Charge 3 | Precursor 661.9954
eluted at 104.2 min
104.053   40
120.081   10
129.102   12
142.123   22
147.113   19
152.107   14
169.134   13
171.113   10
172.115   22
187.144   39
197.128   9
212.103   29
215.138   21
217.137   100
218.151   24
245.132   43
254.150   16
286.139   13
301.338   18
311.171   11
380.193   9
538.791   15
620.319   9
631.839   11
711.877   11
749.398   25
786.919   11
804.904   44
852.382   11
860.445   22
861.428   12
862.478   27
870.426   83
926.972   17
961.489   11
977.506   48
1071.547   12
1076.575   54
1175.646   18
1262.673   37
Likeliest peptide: MLMGEVMREAAFSLAEAK (0.90)
PTMs: none; Calculated monoisotopic mass: 1982.9628 Da; Precursor error: +0.8 ppm; Organism: Mus musculus
Peaks accounted for:
mz,ion
217.137,a2
870.426,y16++
804.904,y15++
245.132,b2
104.053,immonium M
218.151,y2
147.113,y1
926.972,y17++
286.139,int GEV
861.428,y16-H2O++
129.102,y1-H2O
711.877,y13++
120.081,immonium F

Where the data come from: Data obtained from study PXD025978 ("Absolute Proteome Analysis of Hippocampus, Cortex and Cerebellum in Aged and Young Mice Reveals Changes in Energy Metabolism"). The material is from Mus musculus. Recorded for this sample: strain: C57BL/10J; extract: SDS lysate, MED FASP LysC and trypsin digest. Digestion was done with trypsin. Setup: Q Exactive HF, HCD.